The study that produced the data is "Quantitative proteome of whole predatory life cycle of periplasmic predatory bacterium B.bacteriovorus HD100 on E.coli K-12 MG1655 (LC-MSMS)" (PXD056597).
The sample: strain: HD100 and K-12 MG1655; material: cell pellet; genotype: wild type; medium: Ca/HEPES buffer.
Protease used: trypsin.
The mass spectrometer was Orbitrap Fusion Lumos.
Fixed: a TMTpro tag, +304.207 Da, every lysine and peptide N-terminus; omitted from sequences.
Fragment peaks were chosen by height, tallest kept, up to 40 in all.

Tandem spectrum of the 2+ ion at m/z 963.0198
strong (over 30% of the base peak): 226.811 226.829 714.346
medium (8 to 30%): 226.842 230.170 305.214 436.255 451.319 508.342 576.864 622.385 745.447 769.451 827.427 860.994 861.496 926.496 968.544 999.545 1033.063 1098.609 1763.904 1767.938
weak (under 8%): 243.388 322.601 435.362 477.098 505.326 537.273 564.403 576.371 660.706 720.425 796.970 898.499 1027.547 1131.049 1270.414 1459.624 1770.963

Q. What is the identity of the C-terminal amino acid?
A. Lysine [K].

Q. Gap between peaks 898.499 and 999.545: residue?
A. Observed 101.046, residue mass 101.048, matched to threonine (T).

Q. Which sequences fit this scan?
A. MYDIVTEFNGK
Posterior probability: 99%

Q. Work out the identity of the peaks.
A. y1 (451.32) | y2 (508.34) | y3 (622.39) | y4 (769.45) | y5 (898.50) | y6 (999.55) | y7 (1098.61) | b1 (436.26) | b3 (714.35) | b4 (827.43) | b5 (926.50) | b6 (1027.55) | tag ion (305.21)

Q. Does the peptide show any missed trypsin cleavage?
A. Count: 0.

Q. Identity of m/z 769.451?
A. The m/z 769.451 peak is y4, meaning the last 4 residues (FNGK), charge 1+.